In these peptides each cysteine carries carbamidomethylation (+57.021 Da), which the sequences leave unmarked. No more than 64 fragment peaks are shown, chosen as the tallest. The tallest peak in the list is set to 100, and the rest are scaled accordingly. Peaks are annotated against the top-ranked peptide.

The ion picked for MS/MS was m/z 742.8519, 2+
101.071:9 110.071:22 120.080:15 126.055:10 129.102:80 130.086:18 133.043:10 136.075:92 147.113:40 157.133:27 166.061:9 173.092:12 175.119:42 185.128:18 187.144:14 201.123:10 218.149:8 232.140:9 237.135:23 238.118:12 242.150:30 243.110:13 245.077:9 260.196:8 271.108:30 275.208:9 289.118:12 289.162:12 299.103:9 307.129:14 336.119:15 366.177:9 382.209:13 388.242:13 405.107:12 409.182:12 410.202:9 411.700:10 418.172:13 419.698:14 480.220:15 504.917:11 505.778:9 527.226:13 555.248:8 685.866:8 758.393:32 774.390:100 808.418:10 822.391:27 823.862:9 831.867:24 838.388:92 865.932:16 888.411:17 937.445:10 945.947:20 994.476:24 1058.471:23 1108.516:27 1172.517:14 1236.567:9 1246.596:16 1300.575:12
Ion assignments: y1 at 175.119 | y2 at 289.162 | y7 at 838.388 | y7++ at 419.698 | y9 at 1058.471 | y10 at 1172.517 | y12 at 1300.575 | b2 at 185.128 | b3 at 242.150 | y7-CH4SO at 774.390 | y9-CH4SO at 994.476 | y10-CH4SO at 1108.516 | b5-NH3 at 410.202 | a2 at 157.133 | GAN internal at 243.110 | immonium F at 120.080 | immonium Y at 136.075
Interpretation: ALGANGYP(ox)M(ox)AAFNR
Probability: 70%
Other possibilities: something unlisted (30%)
Measured neutral mass: 1483.689 Da

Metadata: This sample is of Prevotella intermedia ATCC 25611 = DSM 20706 origin. Sample conditions: strain: ATCC 25611; medium: brain-heart infusion and tryptic soy broth with hemin, vitamin K and cysteine; time: 24 h growth. Enzymatic digestion was performed using trypsin. Data acquired on Orbitrap Fusion Lumos.